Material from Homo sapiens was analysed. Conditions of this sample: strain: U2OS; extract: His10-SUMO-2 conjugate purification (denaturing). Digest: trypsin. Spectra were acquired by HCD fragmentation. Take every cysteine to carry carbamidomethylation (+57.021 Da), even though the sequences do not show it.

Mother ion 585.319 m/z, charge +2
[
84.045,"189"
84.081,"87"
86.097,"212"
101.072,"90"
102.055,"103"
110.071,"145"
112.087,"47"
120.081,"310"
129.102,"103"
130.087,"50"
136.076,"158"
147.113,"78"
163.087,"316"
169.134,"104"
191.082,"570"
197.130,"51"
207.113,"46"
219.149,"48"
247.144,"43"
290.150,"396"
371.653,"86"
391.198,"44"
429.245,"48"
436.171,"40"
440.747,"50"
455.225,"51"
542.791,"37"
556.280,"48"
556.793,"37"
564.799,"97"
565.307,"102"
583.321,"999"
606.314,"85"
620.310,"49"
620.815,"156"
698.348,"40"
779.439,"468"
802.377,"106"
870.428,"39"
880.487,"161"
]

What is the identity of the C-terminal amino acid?
Lysine (K)

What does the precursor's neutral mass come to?
Taking the proton mass 1.00728 off the m/z and then multiplying by 2 gives 1168.623 Da.

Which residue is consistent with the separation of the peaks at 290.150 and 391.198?
A residue mass of 101.048, that of threonine (T), matches the observed gap of 101.048.

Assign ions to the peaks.
m/z 147.113: y1 +K
m/z 429.245: y4 +PQG
m/z 583.321: y6 +PG
m/z 779.439: y8 +PV
m/z 880.487: y9 +T
m/z 440.747: y9^2
m/z 191.082: b1 +[+43.0058]-F
m/z 290.150: b2 +V
m/z 391.198: b3 +T
m/z 129.102: y1-H2O
m/z 130.087: y1-NH3
m/z 163.087: a1
m/z 169.134: PV-CO internal
m/z 197.130: PV internal
m/z 84.045: imm. Q-NH3
m/z 84.081: imm. K-NH3
m/z 101.072: imm. Q
m/z 120.081: imm. F

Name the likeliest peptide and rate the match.
[+43.0058]-FVTPVPGPQGK - very strong

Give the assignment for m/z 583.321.
Ion: y6. m/z: 583.321. Corresponds to the last 6 residues (PGPQGK), charge 1+.

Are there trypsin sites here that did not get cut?
Zero missed sites.

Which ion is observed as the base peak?
Ion y6 is the peak at m/z 583.321: the last 6 residues (PGPQGK), charge 1+.